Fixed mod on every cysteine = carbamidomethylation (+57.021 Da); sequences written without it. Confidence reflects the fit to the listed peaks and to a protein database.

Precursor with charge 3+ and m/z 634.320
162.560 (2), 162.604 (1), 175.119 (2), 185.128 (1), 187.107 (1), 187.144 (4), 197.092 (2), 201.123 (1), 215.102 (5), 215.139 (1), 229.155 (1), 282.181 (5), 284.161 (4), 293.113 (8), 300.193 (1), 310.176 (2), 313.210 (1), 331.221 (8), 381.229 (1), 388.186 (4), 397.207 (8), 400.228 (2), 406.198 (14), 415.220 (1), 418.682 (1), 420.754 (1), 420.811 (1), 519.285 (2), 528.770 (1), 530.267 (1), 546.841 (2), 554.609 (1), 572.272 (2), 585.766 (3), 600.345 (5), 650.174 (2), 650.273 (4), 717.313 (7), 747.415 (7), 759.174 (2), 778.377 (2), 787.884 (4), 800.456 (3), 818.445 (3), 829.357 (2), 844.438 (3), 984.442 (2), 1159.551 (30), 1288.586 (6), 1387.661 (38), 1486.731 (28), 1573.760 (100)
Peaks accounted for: 175.119: y1 +R, 331.221: y2 +R, 1159.551: y9, 1288.586: y10 +E, 1387.661: y11 +V, 1486.731: y12 +V, 1573.760: y13 +S, 215.102: b2 +[+42.0106]-AT, 415.220: b4 +LS, 313.210: y2-H2O, 778.377: y13-H2O^2, 197.092: b2-H2O, 310.176: b3-H2O, 397.207: b4-H2O, 187.107: a2, 300.193: a3, 187.144: internal TL-CO, 201.123: internal LS, 215.139: internal TL
Assignment: [+42.0106]-ATLSVVEPQEMEVDRR (secure, 99%)
From protein: Protein phosphatase 1 regulatory subunit 7 (LOC113115463, A0A6P6R0A6)
Neutral mass: 1899.938 Da
Order taken from the database: A1-T2, P8-D14

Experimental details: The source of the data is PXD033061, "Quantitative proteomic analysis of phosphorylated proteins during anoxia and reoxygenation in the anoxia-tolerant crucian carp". The sample was prepared from Carassius carassius. Sample details: material: brain; extract: phosphopeptides (TiO2 enrichment). The digestion used trypsin. The peptides were measured on Q Exactive.